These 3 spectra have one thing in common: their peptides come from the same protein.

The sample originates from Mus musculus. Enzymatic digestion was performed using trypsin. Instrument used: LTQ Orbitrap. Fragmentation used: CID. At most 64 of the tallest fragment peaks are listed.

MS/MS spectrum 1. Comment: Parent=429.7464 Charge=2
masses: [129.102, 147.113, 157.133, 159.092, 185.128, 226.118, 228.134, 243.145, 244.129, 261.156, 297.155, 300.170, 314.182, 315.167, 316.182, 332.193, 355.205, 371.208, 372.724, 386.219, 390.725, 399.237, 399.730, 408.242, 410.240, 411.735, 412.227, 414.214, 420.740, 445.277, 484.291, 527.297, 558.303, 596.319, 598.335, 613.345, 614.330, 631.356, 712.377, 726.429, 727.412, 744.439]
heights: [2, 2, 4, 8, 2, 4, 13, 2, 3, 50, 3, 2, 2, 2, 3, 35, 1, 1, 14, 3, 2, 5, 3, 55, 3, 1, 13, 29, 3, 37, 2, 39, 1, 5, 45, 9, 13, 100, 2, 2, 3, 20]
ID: (+43.01)-AIWIANK (0.90)
Peak identities:
ion	m/z
y1	147.113
y2	261.156
y3	332.193
y4	445.277
y5	631.356
y5++	316.182
y6	744.439
y6++	372.724
b2	228.134
b3	414.214
b4	527.297
b5	598.335
b6	712.377
y1-H2O	129.102
y2-H2O	243.145
y2-NH3	244.129
y3-H2O	314.182
y3-NH3	315.167
y5-NH3	614.330
y6-NH3	727.412
a3	386.219
precursor-H2O++	420.740
int(IA-CO)	157.133
int(IA)	185.128
int(IW)	300.170
int(WIA)	371.208
int(IWIA)	484.291
imm. W	159.092

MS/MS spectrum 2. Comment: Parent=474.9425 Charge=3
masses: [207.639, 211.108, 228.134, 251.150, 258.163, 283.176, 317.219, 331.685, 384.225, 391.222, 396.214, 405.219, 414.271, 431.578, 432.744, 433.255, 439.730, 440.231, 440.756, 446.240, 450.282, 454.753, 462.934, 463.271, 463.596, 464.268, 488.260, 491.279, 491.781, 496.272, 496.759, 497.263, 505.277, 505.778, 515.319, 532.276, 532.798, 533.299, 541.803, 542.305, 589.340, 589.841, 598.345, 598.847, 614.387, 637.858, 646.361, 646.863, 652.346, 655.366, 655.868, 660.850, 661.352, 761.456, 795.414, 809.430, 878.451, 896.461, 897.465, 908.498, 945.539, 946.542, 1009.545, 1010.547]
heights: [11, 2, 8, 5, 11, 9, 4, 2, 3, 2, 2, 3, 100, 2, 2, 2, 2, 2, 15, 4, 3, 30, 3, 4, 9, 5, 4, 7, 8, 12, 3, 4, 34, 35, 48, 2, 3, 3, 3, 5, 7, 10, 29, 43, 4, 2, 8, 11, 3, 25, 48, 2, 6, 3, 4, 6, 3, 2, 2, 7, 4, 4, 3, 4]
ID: INLHPSFVTPGKL (0.99)
Peak identities:
ion	m/z
y3	317.219
y4	414.271
y4++	207.639
y5	515.319
y5++	258.163
y6	614.387
y7	761.456
y9	945.539
y10++	541.803
y11++	598.345
y12++	655.366
b2	228.134
b6++	331.685
b7	809.430
b7++	405.219
b8	908.498
b8++	454.753
b9	1009.545
b9++	505.277
b12++	646.361
y9-H2O++	464.268
y10-H2O++	532.798
y11-H2O++	589.340
b2-NH3	211.108
b7-H2O++	396.214
b8-NH3++	446.240
b9-H2O++	496.272
b9-NH3++	496.759
int(LH)	251.150
int(PGK)	283.176
int(TPGK)	384.225
int(PSFVT)	532.276
b9++ iso1	505.778
y10-H2O++ iso1	533.299
y11++ iso1	598.847
b12++ iso1	646.863
y9 iso1	946.542
b9 iso1	1010.547

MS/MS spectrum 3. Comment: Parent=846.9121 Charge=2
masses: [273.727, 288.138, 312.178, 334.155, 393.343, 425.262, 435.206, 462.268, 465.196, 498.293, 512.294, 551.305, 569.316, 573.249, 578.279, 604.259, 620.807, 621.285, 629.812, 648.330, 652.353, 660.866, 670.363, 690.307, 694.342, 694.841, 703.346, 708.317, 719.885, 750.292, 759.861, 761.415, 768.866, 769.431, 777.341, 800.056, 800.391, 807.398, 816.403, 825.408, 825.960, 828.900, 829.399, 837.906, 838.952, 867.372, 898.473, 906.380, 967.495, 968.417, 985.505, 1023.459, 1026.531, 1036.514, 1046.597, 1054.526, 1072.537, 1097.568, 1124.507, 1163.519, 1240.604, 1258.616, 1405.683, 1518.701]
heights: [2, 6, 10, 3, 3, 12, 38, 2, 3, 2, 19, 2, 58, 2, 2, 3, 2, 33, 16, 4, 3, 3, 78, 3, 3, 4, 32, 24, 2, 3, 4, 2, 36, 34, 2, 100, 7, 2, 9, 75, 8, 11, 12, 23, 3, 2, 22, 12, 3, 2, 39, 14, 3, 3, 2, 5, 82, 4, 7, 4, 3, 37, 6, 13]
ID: (+43.01)-LMFWSSEVTGSLHR (0.90)
Peak identities:
ion	m/z
y2	312.178
y3	425.262
y4	512.294
y5	569.316
y6	670.363
y7	769.431
y8	898.473
y9	985.505
y10	1072.537
y11	1258.616
y11++	629.812
y12	1405.683
y12++	703.346
y13++	768.866
b2	288.138
b3	435.206
b4	621.285
b5	708.317
b8	1023.459
b9	1124.507
b13	1518.701
b13++	759.861
y5-H2O	551.305
y6-H2O	652.353
y9-H2O	967.495
y10-H2O	1054.526
y11-H2O	1240.604
y11-H2O++	620.807
y12-H2O++	694.342
b5-H2O	690.307
b6-H2O	777.341
b7-H2O	906.380
b10-H2O	1163.519
precursor-H2O++	837.906
int(FW)	334.155
int(MFW)	465.196
y12-H2O++ iso1	694.841

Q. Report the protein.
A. Pro-epidermal growth factor (Egf, P01132).

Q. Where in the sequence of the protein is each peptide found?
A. LMFWSSEVTGSLHR (178-191), AIWIANK (274-280), INLHPSFVTPGKL (289-301).

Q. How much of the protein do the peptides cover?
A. 34 of 1217 residues, which is 3%.